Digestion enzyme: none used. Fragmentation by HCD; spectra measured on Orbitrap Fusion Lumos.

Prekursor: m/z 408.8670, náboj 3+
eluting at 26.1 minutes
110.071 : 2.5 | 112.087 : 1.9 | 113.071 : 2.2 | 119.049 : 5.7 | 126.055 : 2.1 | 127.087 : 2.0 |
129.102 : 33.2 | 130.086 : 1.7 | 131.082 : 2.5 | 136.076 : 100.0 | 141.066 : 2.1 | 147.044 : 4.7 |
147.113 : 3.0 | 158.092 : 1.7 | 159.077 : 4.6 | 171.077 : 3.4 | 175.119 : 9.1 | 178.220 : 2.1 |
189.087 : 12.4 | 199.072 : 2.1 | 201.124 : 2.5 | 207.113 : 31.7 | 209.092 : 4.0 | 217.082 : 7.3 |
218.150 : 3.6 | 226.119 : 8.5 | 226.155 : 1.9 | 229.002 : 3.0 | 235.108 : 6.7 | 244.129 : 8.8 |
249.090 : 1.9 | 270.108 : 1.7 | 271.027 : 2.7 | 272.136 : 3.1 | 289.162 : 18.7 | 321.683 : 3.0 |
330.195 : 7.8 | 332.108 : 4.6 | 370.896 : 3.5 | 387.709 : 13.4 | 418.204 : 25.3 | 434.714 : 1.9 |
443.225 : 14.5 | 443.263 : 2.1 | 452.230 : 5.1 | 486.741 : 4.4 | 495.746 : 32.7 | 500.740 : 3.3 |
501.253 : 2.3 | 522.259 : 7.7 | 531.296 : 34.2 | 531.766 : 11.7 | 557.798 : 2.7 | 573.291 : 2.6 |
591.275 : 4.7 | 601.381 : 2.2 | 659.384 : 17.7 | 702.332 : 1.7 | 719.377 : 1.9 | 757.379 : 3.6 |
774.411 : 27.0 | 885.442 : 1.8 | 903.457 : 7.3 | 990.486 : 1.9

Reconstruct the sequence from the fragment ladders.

A precursor at m/z 408.8670 with charge 3+ means a neutral mass of 1223.579 Da.

y ladder as read from the C-terminus, with water plus a proton (19.018) as the base:
y1 175.119: +156.101 = R
y2 289.162: +114.043 = N
y3 418.204: +129.042 = E
y5 659.384: +241.180 = perhaps K + L/I (order unknown)
y6 774.411: +115.027 = D
y7 903.457: +129.046 = E
y8 990.486: +87.029 = S
Last y ion to MH+: 234.10 = perhaps A + Y, or F + S, or H + P (order unknown)

These steps get as far as [234.10]SED[241.180]ENR, leaving the gaps open.

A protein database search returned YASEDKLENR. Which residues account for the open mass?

YA accounts for the 234.10 gap (calc. 234.100).
KL accounts for the 241.180 gap (calc. 241.179).
The whole peptide comes to 1223.578 Da, against 1223.579 measured.

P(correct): 0.99
Labelled peaks: 112.087 [imm(R-NH3)]; 131.082 [internal-AS-CO]; 136.076 [imm(Y)]; 141.066 [internal-AS-H2O]; 158.092 [y1-NH3]; 159.077 [internal-AS]; 175.119 [y1]; 189.087 [internal-SE-CO]; 199.072 [internal-SE-H2O]; 207.113 [a2]; 217.082 [internal-SE]; 235.108 [b2]; 244.129 [internal-DK]; 272.136 [y2-NH3]; 289.162 [y2]; 321.683 [y5-NH3 2+]; 330.195 [y5 2+]; 332.108 [internal-SED]; 387.709 [y6 2+]; 418.204 [y3]; 443.225 [y7-H2O 2+]; 452.230 [y7 2+]; 486.741 [y8-H2O 2+]; 495.746 [y8 2+]; 522.259 [y9-H2O 2+]; 659.384 [y5]; 757.379 [y6-NH3]; 774.411 [y6]; 885.442 [y7-H2O]; 903.457 [y7]; 990.486 [y8]